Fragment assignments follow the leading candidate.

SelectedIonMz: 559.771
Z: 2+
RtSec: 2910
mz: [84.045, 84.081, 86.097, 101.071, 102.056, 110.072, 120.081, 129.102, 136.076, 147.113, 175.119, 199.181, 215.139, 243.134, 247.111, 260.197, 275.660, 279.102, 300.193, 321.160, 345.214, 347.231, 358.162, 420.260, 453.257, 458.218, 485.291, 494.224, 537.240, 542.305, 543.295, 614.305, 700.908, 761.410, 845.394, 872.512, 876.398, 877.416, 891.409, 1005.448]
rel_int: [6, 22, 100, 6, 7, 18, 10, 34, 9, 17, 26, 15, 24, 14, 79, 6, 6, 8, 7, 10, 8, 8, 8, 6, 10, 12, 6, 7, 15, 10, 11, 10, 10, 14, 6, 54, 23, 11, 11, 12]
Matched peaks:
- 84.045: Imm-E-H2O
- 84.081: Imm-K-NH3
- 86.097: Imm-L/I
- 102.056: Imm-E
- 110.072: Imm-H
- 120.081: Imm-F
- 129.102: y1-H2O
- 147.113: y1
- 215.139: a2
- 243.134: b2
- 321.160: y2
- 358.162: b3
- 458.218: y3
- 494.224: y8-H2O^2+
- 614.305: y5
- 876.398: y7
- 1005.448: y8
Best match: IEDFGVHC[Propionamide]K
P(correct): 0.90
Modified residues: propionamide on C8 | Chemical formula: C49H75N13O15S | Calculated mass: 1117.5226 Da | Intensity explained: 49% | Cleavages seen: 7 of 8 | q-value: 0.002 | Source protein: COP9 signalosome complex subunit 5 (COPS5, Q92905) | Protein positions: 211-219 | Order not fixed by the main ion series: G5-V6

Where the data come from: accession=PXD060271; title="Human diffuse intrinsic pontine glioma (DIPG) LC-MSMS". Organism: Homo sapiens. Digestion: trypsin. Setup: Q Exactive HF, HCD.